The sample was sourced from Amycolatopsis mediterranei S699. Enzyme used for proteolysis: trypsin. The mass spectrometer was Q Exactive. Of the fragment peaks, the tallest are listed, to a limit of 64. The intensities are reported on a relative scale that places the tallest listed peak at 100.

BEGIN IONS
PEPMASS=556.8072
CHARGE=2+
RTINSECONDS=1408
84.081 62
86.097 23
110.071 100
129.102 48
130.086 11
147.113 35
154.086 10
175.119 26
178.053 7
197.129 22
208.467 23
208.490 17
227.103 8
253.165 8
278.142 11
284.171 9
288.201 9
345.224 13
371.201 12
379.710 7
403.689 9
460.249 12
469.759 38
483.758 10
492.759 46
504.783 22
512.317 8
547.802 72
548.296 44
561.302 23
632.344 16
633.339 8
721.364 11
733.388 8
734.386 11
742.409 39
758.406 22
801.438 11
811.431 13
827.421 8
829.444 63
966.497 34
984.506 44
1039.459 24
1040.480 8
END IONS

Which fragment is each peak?
147.113 (y1 +K); 284.171 (y2 +H); 371.201 (y3 +S); 512.317 (b4); 742.409 (b6 +TE); 829.444 (b7 +S); 966.497 (b8 +H); 483.758 (b8^2); 129.102 (y1-18); 130.086 (y1-17); 253.165 (b2-17); 811.431 (b7-18); 547.802 (precursor-18^2); 548.296 (precursor-17^2); 84.081 (immonium K-17); 86.097 (immonium L/I); 110.071 (immonium H)

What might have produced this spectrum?
- LRLETESHK (confident, 99%)

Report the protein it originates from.
Transcription termination factor Rho (rho, A0A9R0P577), residues 388 to 396.